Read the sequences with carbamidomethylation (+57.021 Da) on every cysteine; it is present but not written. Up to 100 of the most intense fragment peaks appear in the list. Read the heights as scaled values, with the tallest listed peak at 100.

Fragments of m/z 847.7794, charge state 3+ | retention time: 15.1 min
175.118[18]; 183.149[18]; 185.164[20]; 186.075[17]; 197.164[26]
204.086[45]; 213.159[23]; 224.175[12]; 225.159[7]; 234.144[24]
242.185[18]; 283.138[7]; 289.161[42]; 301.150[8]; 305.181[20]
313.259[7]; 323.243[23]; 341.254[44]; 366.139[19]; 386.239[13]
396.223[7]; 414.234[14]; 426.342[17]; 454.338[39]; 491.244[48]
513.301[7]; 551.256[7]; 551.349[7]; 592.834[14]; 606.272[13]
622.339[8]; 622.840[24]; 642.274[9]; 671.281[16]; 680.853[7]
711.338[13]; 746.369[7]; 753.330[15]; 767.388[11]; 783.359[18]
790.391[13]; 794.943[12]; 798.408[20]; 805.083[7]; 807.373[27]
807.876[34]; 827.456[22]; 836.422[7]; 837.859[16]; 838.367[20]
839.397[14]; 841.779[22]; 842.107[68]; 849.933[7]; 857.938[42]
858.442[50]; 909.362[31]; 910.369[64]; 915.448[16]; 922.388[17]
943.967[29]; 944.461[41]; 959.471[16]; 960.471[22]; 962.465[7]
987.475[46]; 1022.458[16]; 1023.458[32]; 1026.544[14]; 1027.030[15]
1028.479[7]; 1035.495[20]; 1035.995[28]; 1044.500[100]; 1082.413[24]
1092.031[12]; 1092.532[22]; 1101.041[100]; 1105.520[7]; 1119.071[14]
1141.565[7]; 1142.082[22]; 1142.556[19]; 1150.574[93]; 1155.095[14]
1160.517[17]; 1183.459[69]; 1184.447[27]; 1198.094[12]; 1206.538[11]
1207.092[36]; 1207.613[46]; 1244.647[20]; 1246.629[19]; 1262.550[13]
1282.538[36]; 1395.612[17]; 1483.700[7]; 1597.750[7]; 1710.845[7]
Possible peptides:
- KLVINSGN[+0.9840]GAVEDRKPSGLNGEASK - fairly confident
- KLVINSGNGAVEDRKPSGLN[+0.9840]GEASK - doubtful
The doubt is over which residue is modified.
Monoisotopic mass: 2540.3194 Da; Precursor error: -1.2 ppm; Share of listed intensity explained: 48%; Cleavages seen: 13 of 24; Organism: Homo sapiens; Precursor neutral mass: 2540.316 Da
Fragment ions (top candidate):
185.164 internal LV-CO
213.159 internal LV
224.175 b2-H2O
225.159 b2-NH3
234.144 y2
242.185 b2
305.181 y3
313.259 a3
323.243 b3-H2O
341.254 b3
414.234 b8 2+
426.342 a4
454.338 b4
491.244 y5
551.349 b5-NH3
622.339 y12 2+
767.388 y23 3+
805.083 y24 3+
827.456 b8
841.779 p-H2O 3+
842.107 p-NH3 3+
857.938 y17 2+
858.442 y17 2+ iso1
915.448 y18 2+
943.967 y19 2+
944.461 y19 2+ iso1
959.471 y10
987.475 y20 2+
1035.495 y21-H2O 2+
1035.995 y21-H2O 2+ iso1
1044.500 y21 2+
1092.031 y22-H2O 2+
1092.532 y22-NH3 2+
1101.041 y22 2+
1119.071 b22 2+
1141.565 y23-H2O 2+
1150.574 y23 2+

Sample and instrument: Species: Homo sapiens. The sample: material: extracellular vesicles from monocyte-derived macrophages. Proteolytic enzyme: trypsin. Fragmentation mode: HCD.